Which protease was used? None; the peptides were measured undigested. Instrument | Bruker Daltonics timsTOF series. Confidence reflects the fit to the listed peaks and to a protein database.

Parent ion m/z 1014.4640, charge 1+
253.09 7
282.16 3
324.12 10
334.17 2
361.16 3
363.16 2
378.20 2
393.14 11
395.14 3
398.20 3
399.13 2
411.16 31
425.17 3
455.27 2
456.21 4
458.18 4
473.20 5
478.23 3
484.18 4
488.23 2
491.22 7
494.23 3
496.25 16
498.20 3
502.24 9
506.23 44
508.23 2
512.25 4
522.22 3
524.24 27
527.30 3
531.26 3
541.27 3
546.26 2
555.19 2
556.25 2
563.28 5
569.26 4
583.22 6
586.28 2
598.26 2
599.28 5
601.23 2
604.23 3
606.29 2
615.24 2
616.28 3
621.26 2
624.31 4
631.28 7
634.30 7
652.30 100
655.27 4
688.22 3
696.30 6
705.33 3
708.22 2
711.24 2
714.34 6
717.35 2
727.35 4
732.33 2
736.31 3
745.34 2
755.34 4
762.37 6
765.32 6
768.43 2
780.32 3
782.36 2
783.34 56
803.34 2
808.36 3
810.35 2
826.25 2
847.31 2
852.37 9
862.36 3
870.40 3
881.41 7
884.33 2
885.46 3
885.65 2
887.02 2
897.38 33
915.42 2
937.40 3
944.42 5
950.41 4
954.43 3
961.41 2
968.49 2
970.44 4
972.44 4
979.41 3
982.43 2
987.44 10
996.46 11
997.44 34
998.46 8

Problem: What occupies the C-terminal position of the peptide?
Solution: Residue: valine (V).

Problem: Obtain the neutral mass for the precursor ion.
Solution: The value is 1013.457 Da, the product of (m/z − 1.00728) and 1.

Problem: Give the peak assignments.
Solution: [(491.22, "y(4)"), (762.37, "y(7)"), (253.09, "b(2)"), (324.12, "b(3)"), (411.16, "b(4)"), (524.24, "b(5)"), (652.30, "b(6)"), (783.34, "b(7)"), (897.38, "b(8)"), (745.34, "y(7)-NH3"), (881.41, "y(8)-H2O"), (393.14, "b(4)-H2O"), (506.23, "b(5)-H2O"), (765.32, "b(7)-H2O"), (496.25, "a(5)"), (755.34, "a(7)")]

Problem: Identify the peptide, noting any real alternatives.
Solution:
1. DHASIQMNV - 99%

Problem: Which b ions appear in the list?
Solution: b2, b3, b4, b5, b6, b7 and b8.